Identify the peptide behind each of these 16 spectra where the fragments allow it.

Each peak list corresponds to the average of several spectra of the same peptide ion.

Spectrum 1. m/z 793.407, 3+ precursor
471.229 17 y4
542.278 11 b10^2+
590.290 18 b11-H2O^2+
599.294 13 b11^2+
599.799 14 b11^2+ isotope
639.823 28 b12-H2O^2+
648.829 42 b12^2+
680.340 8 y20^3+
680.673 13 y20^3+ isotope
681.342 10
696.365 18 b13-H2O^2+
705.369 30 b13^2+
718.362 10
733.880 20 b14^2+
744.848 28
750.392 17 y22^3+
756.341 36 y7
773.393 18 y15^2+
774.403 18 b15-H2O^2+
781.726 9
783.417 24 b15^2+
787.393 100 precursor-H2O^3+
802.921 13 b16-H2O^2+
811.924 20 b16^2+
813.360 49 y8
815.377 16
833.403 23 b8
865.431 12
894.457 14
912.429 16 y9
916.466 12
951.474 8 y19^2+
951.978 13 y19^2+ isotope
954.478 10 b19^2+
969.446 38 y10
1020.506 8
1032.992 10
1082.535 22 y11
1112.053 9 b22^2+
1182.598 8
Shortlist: {"EPLHAGIDLHNVLGVGPGMPFAH": 0.99}
Cleavages seen: 13 of 22

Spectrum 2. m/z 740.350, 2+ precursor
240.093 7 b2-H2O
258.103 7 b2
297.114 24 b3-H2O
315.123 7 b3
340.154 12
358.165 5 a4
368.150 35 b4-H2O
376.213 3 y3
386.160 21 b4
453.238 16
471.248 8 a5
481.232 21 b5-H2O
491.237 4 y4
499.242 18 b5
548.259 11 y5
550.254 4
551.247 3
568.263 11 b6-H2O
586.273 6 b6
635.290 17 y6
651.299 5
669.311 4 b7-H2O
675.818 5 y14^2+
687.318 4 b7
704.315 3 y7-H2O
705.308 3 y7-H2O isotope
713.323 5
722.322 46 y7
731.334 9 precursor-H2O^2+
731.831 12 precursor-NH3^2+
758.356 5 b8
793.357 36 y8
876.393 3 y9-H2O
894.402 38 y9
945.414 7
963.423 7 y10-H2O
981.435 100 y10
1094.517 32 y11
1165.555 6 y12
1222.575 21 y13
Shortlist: {"EQGAISTASSGDQTK": 0.99}
Cleavages seen: 12 of 14

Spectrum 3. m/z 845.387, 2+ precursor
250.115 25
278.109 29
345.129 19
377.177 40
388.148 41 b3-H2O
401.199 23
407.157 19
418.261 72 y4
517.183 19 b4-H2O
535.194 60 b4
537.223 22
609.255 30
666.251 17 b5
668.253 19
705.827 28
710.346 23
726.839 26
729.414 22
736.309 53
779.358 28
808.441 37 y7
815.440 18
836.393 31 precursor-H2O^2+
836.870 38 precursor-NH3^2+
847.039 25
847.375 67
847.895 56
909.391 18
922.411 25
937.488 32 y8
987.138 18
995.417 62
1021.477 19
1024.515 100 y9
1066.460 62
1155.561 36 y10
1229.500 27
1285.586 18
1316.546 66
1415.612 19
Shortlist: {"EFEEMSEQYVAVTK": 0.90}
Cleavages seen: 5 of 13

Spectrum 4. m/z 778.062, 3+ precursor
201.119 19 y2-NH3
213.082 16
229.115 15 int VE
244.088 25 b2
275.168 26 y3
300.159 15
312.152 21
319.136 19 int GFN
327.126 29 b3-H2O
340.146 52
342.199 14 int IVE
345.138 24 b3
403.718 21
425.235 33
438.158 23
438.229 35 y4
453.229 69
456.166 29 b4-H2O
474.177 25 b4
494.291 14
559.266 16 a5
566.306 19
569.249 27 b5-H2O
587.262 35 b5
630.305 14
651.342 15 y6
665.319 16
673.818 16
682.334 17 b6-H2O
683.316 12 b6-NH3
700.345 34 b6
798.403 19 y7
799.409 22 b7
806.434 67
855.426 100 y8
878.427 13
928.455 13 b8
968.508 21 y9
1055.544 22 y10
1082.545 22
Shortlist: {"ENTEIIVETFTSLGFNVYGAK": 0.99}
Cleavages seen: 14 of 20

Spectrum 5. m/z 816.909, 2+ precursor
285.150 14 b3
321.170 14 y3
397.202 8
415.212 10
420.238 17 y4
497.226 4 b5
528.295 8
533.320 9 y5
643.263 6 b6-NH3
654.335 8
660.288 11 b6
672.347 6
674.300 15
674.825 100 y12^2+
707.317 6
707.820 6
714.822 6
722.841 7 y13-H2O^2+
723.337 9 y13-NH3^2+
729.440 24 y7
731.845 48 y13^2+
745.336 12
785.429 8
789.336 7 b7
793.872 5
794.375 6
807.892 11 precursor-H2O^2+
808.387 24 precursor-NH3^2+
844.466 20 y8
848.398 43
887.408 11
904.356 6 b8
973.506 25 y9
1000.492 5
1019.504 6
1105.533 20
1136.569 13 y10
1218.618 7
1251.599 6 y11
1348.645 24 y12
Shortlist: {"GLNPDYEDPVIVSSK": 0.99}
Cleavages seen: 10 of 14

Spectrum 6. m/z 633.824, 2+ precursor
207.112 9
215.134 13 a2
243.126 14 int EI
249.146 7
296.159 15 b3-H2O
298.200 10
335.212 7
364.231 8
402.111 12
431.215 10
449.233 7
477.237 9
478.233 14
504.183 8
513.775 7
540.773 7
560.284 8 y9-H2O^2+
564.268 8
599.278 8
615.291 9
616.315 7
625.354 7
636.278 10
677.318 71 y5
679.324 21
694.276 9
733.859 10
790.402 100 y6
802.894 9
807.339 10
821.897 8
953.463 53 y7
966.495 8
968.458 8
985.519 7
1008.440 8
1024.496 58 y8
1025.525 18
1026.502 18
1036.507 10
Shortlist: {"ELAYIC(cam)QEIK": 0.90}
Cleavages seen: 4 of 9

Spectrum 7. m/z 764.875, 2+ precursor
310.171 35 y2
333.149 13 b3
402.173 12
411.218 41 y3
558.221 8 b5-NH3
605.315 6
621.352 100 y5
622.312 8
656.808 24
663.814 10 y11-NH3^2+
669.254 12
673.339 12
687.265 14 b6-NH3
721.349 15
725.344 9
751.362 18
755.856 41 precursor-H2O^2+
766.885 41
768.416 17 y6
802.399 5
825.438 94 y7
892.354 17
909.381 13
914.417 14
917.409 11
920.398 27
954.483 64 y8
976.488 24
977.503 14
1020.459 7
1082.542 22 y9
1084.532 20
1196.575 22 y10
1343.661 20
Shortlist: {"GQFNQEGFPLTYK": 0.99}
Cleavages seen: 8 of 12

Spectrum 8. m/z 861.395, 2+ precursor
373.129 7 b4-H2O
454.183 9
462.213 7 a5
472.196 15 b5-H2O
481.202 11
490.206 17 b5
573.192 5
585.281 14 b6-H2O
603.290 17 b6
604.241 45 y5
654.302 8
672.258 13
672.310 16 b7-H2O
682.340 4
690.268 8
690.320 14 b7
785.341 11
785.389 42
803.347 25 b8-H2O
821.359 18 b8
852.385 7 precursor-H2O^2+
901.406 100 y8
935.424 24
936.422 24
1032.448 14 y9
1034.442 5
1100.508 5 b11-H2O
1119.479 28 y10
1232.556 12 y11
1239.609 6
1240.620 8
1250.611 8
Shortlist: {"ESSSVISMPSIPDGC(cam)R": 0.90}
Cleavages seen: 5 of 15

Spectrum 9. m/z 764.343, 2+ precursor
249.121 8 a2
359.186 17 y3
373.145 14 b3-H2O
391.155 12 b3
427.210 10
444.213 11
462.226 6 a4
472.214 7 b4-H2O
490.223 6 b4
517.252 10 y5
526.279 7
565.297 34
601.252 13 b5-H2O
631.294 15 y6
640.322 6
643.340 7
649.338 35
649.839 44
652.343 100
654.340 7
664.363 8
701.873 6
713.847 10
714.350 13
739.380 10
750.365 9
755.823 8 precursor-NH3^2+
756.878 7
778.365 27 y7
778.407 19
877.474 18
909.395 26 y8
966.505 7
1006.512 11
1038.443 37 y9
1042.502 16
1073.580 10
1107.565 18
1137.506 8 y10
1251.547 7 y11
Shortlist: {"EFNVEMFNSAPDK": 0.99}
Cleavages seen: 8 of 12

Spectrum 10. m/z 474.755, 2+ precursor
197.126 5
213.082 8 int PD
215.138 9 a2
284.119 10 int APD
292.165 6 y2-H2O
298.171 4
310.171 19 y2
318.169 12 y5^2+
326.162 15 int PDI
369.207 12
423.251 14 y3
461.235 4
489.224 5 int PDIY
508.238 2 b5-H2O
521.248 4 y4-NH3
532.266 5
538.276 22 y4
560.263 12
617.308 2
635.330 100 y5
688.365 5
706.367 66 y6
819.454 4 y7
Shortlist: {"ELAPDIYK": 0.99}
Cleavages seen: 6 of 7

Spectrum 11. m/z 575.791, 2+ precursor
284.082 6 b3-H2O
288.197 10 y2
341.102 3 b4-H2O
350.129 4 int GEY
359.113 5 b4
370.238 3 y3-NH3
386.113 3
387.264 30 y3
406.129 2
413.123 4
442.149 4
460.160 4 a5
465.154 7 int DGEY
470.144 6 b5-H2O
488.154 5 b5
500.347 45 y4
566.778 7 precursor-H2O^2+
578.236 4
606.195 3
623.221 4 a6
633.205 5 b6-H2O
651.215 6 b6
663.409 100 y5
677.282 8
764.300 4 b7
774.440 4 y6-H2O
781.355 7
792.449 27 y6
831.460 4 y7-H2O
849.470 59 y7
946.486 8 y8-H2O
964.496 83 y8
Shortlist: {"GEDGEYIVLR": 0.99}
Cleavages seen: 7 of 9

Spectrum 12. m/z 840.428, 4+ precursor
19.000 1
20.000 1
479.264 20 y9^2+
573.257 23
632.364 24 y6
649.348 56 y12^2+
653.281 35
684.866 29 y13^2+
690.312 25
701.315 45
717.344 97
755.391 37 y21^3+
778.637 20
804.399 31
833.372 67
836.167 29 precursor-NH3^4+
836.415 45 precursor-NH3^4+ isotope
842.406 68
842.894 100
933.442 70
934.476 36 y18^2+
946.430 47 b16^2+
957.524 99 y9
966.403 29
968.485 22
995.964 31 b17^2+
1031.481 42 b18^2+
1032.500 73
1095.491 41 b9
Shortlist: {"FTAHEVLC(cam)HPWIVDDAVAPDKPIDSAVLSR": 0.60}

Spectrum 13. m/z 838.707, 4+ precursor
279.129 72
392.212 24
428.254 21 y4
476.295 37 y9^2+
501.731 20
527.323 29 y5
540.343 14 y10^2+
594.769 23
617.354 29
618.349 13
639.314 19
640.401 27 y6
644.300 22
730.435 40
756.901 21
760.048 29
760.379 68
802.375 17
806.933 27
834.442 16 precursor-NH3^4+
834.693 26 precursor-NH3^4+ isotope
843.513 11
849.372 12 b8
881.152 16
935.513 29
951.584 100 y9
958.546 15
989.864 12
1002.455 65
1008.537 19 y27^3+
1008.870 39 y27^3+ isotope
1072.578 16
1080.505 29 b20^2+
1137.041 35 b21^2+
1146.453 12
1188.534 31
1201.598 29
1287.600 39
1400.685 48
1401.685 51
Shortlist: {"GASIGYYHGDLNALRDDIVELKPTLLVGVPR": 0.90}
Cleavages seen: 8 of 30

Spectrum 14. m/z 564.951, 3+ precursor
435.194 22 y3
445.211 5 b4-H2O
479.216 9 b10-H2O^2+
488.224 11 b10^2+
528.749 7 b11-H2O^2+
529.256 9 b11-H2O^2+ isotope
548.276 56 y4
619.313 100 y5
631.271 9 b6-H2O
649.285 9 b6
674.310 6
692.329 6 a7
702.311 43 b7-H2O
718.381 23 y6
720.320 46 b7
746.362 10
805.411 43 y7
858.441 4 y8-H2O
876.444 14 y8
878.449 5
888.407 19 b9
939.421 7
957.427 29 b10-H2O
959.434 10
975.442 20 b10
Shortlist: {"EPVHGEAPASVALMER": 0.99}
Cleavages seen: 8 of 15

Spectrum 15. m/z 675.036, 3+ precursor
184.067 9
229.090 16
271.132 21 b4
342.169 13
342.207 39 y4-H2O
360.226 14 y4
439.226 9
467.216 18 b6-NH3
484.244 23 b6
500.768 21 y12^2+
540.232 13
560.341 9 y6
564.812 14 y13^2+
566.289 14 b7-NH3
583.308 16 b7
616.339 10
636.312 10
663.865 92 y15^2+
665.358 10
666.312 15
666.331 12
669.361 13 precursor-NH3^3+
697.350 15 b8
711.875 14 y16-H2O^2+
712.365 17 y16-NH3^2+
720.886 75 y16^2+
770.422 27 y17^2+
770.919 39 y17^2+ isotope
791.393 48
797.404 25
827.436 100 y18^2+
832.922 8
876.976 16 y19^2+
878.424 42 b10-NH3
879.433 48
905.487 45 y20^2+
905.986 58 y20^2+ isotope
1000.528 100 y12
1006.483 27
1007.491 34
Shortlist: {"GGVGVNVNPTKPGGAGTTVGVGK": 0.90}
Cleavages seen: 10 of 22

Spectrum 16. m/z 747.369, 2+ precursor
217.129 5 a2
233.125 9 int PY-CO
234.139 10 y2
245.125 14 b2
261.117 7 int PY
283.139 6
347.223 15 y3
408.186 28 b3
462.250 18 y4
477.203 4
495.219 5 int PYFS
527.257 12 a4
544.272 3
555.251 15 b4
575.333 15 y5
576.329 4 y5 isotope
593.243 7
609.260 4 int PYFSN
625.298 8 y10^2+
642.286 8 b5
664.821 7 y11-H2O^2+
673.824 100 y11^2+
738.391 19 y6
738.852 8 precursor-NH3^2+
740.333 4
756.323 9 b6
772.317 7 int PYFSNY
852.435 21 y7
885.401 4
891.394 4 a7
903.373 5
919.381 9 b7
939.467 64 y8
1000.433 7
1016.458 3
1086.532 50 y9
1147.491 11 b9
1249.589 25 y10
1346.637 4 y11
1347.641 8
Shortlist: {"FPYFSNYIDLSK": 0.99}
Cleavages seen: 10 of 11

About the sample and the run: The sample was taken from Zea mays. Fragmentation = CID.